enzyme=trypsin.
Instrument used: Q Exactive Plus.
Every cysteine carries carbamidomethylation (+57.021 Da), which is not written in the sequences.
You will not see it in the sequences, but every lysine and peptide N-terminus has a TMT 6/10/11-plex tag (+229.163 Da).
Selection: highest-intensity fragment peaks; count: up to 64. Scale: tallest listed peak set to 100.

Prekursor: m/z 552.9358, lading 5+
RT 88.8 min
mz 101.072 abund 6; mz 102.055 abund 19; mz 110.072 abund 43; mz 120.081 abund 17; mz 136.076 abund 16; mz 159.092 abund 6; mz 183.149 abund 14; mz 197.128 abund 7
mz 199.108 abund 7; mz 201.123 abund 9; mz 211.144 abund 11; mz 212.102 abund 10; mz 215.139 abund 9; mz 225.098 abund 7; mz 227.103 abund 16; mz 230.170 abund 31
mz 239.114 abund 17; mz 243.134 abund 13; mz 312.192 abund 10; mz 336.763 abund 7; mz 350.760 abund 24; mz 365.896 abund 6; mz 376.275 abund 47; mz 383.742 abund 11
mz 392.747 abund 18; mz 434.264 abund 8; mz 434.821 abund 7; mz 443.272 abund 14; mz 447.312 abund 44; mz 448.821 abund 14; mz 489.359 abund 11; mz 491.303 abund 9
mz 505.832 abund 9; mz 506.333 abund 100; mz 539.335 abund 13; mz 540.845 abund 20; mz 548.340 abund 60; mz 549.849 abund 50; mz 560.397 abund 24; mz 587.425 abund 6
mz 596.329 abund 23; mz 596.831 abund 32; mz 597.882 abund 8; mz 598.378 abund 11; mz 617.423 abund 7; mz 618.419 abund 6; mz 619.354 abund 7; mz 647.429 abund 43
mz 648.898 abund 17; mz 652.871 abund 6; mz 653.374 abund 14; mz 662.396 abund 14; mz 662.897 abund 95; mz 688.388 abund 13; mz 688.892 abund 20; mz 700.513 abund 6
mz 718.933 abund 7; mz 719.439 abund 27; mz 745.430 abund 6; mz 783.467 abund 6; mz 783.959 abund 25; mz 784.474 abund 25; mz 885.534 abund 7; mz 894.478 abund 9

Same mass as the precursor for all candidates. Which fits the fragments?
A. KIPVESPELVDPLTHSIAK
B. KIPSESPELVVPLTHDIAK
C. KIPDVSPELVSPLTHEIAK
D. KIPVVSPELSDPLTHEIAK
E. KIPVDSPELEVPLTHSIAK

E. Matched fragment ions of the b and y series: 14 for A, 6 for B, 14 for C, 7 for D and 21 for E.

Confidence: very high
Fragment ions: immonium E (102.055), immonium H (110.072), int. IP-CO (183.149), int. PV (197.128), int. PE-CO (199.108), int. SI (201.123), int. IP (211.144), int. LT (215.139), int. HS (225.098), int. PE (227.103), cleaved tag (230.170), int. TH (239.114), int. EL (243.134), int. PLT (312.192), b2²⁺ (350.760), y8³⁺ (365.896), y1 (376.275), y5-H2O²⁺ (383.742), y5²⁺ (392.747), y6-H2O²⁺ (434.264), y6²⁺ (443.272), y2 (447.312), b4²⁺ (448.821), y7-NH3²⁺ (491.303), b5²⁺ (506.333), y8-H2O²⁺ (539.335), b6-H2O²⁺ (540.845), y8²⁺ (548.340), b6²⁺ (549.849), y3 (560.397), b1 (587.425), b7²⁺ (598.378), y4 (647.429), y10²⁺ (662.396), b8²⁺ (662.897), b2 (700.513), y11²⁺ (718.933), b9²⁺ (719.439), b10²⁺ (783.959), y6 (885.534)